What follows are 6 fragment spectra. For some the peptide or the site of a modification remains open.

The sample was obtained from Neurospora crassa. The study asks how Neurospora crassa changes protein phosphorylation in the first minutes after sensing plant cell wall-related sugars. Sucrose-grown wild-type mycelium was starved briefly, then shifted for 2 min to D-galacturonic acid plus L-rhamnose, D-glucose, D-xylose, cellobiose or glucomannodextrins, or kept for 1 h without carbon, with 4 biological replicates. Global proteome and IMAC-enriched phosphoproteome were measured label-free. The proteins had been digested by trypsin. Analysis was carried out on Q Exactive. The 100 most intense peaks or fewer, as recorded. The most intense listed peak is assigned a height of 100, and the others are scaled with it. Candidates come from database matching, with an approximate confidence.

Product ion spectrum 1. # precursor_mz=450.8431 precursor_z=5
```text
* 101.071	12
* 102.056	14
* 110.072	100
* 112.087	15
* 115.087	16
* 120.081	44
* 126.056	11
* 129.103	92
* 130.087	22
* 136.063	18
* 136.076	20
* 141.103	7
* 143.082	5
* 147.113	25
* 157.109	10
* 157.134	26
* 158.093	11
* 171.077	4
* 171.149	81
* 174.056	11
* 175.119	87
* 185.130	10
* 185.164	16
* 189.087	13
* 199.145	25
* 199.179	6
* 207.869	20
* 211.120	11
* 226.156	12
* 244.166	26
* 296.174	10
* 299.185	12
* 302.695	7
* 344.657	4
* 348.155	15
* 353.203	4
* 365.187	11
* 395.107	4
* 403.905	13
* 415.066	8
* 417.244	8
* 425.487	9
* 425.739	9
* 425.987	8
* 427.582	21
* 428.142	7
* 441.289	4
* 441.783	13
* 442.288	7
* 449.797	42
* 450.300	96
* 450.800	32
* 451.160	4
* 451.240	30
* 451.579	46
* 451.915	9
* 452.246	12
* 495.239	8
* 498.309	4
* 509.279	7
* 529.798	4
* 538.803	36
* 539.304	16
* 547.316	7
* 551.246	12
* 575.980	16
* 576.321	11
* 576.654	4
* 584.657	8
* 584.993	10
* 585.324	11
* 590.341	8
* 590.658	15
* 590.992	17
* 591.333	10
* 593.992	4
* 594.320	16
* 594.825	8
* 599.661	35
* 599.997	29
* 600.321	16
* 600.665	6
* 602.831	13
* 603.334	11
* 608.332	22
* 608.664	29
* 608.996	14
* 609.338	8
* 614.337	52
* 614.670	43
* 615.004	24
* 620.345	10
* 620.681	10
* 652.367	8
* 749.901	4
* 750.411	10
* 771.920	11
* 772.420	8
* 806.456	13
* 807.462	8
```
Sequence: VVIAARPT(ph)SAQGGRPTSAFKR (0.45) / VVIAARPTS(ph)AQGGRPTSAFKR (0.45)
Same sequence; the site is what is uncertain.
Explained peaks (best match): 101.07 is Q immonium, 112.09 is R-NH3 immonium, 120.08 is F immonium, 157.11 is y1-H2O, 158.09 is y1-NH3, 171.15 is a2, 175.12 is y1, 199.15 is b2, 299.19 is internal AAR, 529.80 is y10-H2O²⁺, 538.80 is y10²⁺, 539.30 is y10²⁺ 13C, 590.34 is y5-H2O, 594.32 is y11-NH3²⁺, 594.83 is y11-NH3²⁺ 13C, 602.83 is y11²⁺, 603.33 is y11²⁺ 13C, 771.92 is y15-H3PO4²⁺, 772.42 is y15-H3PO4²⁺ 13C, 806.46 is y7, 807.46 is y7 13C

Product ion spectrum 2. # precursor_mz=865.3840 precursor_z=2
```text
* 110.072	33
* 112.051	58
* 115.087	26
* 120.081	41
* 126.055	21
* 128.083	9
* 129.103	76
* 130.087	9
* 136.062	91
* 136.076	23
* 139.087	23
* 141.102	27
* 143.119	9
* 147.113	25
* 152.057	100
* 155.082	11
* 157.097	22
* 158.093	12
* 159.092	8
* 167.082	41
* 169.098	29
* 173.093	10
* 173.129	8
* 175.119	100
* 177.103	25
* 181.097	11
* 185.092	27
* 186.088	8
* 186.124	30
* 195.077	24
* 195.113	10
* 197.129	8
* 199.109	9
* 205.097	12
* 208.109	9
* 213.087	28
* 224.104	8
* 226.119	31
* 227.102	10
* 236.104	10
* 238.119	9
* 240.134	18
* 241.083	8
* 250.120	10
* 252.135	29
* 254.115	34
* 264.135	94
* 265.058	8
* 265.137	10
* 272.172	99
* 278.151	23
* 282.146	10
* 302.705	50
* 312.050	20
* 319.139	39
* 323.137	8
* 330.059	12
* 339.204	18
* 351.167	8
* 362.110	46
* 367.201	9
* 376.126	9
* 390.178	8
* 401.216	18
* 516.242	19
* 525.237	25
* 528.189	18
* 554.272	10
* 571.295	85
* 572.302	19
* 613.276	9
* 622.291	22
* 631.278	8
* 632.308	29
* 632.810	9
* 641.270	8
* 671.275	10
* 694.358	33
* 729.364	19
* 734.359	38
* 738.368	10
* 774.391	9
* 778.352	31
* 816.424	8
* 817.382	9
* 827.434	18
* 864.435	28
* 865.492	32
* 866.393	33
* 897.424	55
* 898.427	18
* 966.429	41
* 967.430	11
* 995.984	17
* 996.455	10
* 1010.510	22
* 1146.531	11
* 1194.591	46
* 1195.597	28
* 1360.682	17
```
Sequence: SSPPS(ph)PSIYYPQGNR (0.95)
Explained peaks: 136.08 is Y immonium, 158.09 is y1-NH3, 175.12 is y1, 254.12 is b3-H2O, 264.14 is internal SPP-H2O, 265.14 is internal SPP-H2O 13C, 282.15 is internal SPP, 351.17 is b4-H2O, 362.11 is internal PPS(ph), 554.27 is y5-NH3, 571.30 is y5, 572.30 is y5 13C, 632.31 is y11-H3PO4²⁺, 632.81 is y11-H3PO4²⁺ 13C, 729.36 is y13-H3PO4²⁺, 734.36 is y6, 778.35 is y13²⁺, 897.42 is y7, 898.43 is y7 13C, 1010.51 is y8, 1194.59 is y10, 1195.60 is y10 13C

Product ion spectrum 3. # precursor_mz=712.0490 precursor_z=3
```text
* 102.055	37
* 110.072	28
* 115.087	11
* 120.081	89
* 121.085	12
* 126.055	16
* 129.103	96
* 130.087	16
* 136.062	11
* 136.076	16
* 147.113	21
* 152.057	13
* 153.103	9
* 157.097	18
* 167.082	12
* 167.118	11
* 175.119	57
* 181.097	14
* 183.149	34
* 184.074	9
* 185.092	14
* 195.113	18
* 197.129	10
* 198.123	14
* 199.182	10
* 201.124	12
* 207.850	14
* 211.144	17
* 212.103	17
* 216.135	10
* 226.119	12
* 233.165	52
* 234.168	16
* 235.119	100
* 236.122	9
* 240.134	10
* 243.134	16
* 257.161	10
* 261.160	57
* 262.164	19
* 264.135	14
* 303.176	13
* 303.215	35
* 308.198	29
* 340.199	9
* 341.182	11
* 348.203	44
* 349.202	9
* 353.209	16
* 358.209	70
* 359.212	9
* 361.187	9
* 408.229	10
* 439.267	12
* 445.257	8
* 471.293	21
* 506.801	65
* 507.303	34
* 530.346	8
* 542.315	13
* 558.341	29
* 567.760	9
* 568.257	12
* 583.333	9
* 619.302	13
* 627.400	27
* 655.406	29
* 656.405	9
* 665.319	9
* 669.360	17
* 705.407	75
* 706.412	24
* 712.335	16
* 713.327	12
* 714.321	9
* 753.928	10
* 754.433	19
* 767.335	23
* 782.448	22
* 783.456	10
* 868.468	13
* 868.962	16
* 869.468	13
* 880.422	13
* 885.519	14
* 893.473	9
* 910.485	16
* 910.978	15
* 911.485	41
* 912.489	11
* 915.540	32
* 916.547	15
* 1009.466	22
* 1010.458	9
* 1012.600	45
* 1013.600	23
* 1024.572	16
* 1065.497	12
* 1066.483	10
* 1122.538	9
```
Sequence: KQS(ph)ITELELPPIPHLPNK (0.90) / KQSIT(ph)ELELPPIPHLPNK (0.10)
Same sequence; the site is what is uncertain.
Explained peaks (best match): 102.06 is E immonium, 110.07 is H immonium, 120.08 is b2-H2O²⁺, 129.10 is y1-H2O, 130.09 is y1-NH3, 147.11 is y1, 240.13 is b2-NH3, 257.16 is b2, 261.16 is y2, 262.16 is y2 13C, 308.20 is internal LPP, 340.20 is y3-H2O, 341.18 is y3-NH3, 348.20 is internal IPH, 353.21 is y6²⁺, 358.21 is y3, 359.21 is y3 13C, 439.27 is b4-H3PO4, 445.26 is internal PIPH, 471.29 is y4, 506.80 is y9²⁺, 507.30 is y9²⁺ 13C, 558.34 is internal PIPHL, 669.36 is b6-H3PO4, 705.41 is y6, 706.41 is y6 13C, 767.34 is b6, 782.45 is b7-H3PO4, 783.46 is b7-H3PO4 13C, 880.42 is b7, 911.49 is b8-H3PO4, 912.49 is b8-H3PO4 13C, 915.54 is y8, 916.55 is y8 13C, 1009.47 is b8, 1012.60 is y9, 1013.60 is y9 13C, 1024.57 is b9-H3PO4, 1122.54 is b9

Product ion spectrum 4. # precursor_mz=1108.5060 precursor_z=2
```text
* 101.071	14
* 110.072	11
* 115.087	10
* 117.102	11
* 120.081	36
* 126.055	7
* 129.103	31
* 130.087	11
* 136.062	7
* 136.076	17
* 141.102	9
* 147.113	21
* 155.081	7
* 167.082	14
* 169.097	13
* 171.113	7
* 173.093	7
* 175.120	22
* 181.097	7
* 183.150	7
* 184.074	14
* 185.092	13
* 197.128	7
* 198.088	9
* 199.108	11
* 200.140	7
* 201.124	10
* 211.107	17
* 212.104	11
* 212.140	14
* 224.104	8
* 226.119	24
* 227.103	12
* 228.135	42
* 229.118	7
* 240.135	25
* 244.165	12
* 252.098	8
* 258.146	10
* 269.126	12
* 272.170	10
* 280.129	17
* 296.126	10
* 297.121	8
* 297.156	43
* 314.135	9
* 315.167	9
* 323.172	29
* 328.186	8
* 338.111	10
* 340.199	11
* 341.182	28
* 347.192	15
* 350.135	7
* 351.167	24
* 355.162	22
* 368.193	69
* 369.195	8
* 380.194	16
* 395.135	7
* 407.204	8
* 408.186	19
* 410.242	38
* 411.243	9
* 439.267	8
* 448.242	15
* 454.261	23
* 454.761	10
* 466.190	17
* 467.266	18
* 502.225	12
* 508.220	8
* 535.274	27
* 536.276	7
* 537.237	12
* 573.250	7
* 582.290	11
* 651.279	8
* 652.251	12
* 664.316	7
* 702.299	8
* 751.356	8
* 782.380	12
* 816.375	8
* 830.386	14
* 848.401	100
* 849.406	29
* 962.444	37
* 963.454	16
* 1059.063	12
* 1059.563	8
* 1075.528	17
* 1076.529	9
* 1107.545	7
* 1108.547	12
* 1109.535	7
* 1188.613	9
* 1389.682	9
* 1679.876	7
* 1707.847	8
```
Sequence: VQS(ph)AVDFSNLLNPSESTAEK (0.98)
Explained peaks: 101.07 is Q immonium, 120.08 is F immonium, 129.10 is y1-H2O, 130.09 is y1-NH3, 147.11 is y1, 200.14 is a2, 211.11 is b2-NH3, 228.14 is b2, 258.15 is y2-H2O, 296.13 is internal PSE-H2O, 297.16 is b3-H3PO4, 314.14 is internal PSE, 315.17 is internal SNL, 338.11 is internal S(ph)AV, 347.19 is y3, 350.14 is internal DFS, 368.19 is b4-H3PO4, 369.20 is b4-H3PO4 13C, 395.14 is b3, 448.24 is y4, 467.27 is b5-H3PO4, 535.27 is y5, 536.28 is y5 13C, 573.25 is internal PSESTA, 582.29 is b6-H3PO4, 664.32 is y6, 751.36 is y7, 830.39 is y8-H2O, 848.40 is y8, 849.41 is y8 13C, 962.44 is y9, 963.45 is y9 13C, 1075.53 is y10, 1076.53 is y10 13C, 1188.61 is y11, 1389.68 is y13

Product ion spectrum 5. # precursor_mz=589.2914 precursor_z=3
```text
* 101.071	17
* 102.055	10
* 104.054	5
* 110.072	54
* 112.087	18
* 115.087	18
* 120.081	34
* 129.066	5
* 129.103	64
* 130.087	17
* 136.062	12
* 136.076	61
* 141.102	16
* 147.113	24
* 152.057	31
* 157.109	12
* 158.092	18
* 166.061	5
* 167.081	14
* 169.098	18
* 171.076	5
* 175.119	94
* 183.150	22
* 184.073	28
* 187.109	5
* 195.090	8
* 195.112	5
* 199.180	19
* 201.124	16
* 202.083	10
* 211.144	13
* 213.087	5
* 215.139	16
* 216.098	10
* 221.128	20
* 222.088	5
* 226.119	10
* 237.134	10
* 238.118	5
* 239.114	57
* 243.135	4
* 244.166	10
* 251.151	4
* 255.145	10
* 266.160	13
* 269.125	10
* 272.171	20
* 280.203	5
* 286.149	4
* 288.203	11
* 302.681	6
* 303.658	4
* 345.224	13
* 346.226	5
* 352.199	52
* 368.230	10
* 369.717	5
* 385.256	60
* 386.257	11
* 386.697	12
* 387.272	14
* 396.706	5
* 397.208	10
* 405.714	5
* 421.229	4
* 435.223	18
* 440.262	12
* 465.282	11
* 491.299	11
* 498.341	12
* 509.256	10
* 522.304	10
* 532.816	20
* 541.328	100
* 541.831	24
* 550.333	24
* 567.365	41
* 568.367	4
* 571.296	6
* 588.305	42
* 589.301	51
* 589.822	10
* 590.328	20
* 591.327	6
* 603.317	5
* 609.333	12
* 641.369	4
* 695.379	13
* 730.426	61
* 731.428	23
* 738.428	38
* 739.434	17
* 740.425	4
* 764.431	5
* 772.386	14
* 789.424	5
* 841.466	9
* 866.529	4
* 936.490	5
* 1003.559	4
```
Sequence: THLLGSNSQYS(ph)LPLR (0.98)
Explained peaks: 101.07 is Q immonium, 110.07 is H immonium, 112.09 is R-NH3 immonium, 136.08 is Y immonium, 157.11 is y1-H2O, 158.09 is y1-NH3, 175.12 is y1, 239.11 is b2, 288.20 is y2, 352.20 is b3, 368.23 is y3-NH3, 385.26 is y3, 386.26 is y3 13C, 396.71 is b8-H2O²⁺, 465.28 is b4, 498.34 is y4, 522.30 is b5, 567.37 is y5-H3PO4, 568.37 is y5-H3PO4 13C, 609.33 is b6, 730.43 is y6-H3PO4, 731.43 is y6-H3PO4 13C

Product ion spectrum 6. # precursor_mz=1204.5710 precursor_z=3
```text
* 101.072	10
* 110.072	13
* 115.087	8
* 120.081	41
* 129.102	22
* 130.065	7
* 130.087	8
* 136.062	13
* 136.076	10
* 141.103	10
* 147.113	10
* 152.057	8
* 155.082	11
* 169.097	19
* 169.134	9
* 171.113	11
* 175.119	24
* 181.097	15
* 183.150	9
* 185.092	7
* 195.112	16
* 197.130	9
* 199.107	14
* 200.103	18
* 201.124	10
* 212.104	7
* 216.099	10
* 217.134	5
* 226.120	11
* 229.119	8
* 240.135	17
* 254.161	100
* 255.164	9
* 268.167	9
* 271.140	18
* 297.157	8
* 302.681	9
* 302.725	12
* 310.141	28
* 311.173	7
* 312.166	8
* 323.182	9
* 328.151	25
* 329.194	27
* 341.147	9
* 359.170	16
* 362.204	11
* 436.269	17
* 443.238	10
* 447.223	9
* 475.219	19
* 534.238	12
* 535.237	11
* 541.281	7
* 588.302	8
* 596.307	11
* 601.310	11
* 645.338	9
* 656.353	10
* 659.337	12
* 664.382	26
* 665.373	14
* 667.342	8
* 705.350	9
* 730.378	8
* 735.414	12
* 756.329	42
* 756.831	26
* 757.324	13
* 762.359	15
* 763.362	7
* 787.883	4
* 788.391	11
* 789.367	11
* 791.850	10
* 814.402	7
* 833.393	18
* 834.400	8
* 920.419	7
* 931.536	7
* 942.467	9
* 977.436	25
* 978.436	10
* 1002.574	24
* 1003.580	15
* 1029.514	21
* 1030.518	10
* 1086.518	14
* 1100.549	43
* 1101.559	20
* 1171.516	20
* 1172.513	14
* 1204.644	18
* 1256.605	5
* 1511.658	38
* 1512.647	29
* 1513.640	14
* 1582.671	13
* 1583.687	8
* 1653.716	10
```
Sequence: RPS(ph)ILDAPVAPTEFLAAQAAPGADGHGMGMSANPGR selected as M+1 (0.90)
Explained peaks: 101.07 is Q immonium, 110.07 is H immonium, 120.08 is F immonium, 141.10 is internal AP-CO, 155.08 is internal PG, 169.10 is internal AP, 169.13 is internal PV-CO, 171.11 is internal VA, 175.12 is y1, 181.10 is internal PT-H2O, 197.13 is internal PV, 199.11 is internal PT, 200.10 is internal AQ, 201.12 is internal LD-CO, 212.10 is internal NP, 226.12 is internal APG, 229.12 is internal LD, 240.14 is internal AAP, 254.16 is b2, 255.16 is b2 13C, 268.17 is internal APV, 271.14 is internal AAQ, 297.16 is internal AAPG, 310.14 is internal PTE-H2O, 312.17 is y3-NH3, 323.18 is b3-H3PO4, 328.15 is internal PTE, 329.19 is y3, 341.15 is internal PGAD, 436.27 is b4-H3PO4, 443.24 is y4, 475.22 is internal PTEF, 534.24 is b4, 535.24 is b4 13C, 588.30 is internal PTEFL, 601.31 is y6, 659.34 is internal PTEFLA, 664.38 is b6-H3PO4, 665.37 is b13-H3PO4²⁺, 705.35 is b13-H2O²⁺, 735.41 is b7-H3PO4, 756.33 is y16²⁺, 756.83 is y16²⁺ 13C, 762.36 is b6, 763.36 is b6 13C, 787.88 is b14²⁺, 788.39 is b14²⁺ 13C, 789.37 is y8, 791.85 is y17²⁺, 833.39 is b7, 834.40 is b7 13C, 920.42 is y9, 931.54 is b9-H3PO4, 977.44 is y10, 978.44 is y10 13C, 1002.57 is b10-H3PO4, 1003.58 is b10-H3PO4 13C, 1029.51 is b9, 1030.52 is b9 13C, 1100.55 is b10, 1101.56 is b10 13C, 1171.52 is y12, 1172.51 is y12 13C, 1511.66 is y16, 1582.67 is y17, 1583.69 is y17 13C, 1653.72 is y18